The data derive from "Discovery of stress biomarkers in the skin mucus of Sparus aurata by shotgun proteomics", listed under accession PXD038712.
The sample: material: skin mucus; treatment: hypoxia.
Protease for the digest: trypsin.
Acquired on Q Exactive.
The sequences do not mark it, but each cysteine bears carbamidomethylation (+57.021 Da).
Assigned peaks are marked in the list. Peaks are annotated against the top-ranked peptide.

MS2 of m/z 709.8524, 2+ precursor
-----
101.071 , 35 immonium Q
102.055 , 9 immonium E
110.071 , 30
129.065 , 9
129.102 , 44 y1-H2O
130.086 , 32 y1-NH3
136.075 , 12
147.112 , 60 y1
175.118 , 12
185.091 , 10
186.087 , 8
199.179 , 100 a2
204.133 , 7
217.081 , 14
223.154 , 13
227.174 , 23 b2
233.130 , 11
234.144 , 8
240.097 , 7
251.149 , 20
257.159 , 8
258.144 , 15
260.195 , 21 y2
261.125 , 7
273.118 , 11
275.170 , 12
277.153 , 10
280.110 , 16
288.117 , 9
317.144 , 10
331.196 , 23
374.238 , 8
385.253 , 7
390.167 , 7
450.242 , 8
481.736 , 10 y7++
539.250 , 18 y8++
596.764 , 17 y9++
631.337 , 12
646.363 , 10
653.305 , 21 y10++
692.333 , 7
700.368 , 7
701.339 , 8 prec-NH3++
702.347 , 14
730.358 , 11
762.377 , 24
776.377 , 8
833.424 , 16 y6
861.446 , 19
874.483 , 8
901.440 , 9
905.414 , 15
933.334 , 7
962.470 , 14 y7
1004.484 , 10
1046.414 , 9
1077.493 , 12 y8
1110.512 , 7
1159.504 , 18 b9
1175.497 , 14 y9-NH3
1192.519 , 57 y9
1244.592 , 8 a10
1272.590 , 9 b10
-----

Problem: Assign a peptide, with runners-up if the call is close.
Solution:
1. LIDDECREQLK (0.99)

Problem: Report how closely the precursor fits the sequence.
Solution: Error in ppm: +2.2 (calculated m/z 709.8508).

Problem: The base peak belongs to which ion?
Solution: m/z 199.179 is due to a2, that is, the first 2 residues (LI), charge 1+, minus CO.

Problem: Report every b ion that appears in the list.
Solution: b2, b9 and b10.

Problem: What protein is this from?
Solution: 5'-nucleotidase (NT5C3B, A0A671XPD1), residues 72 to 82.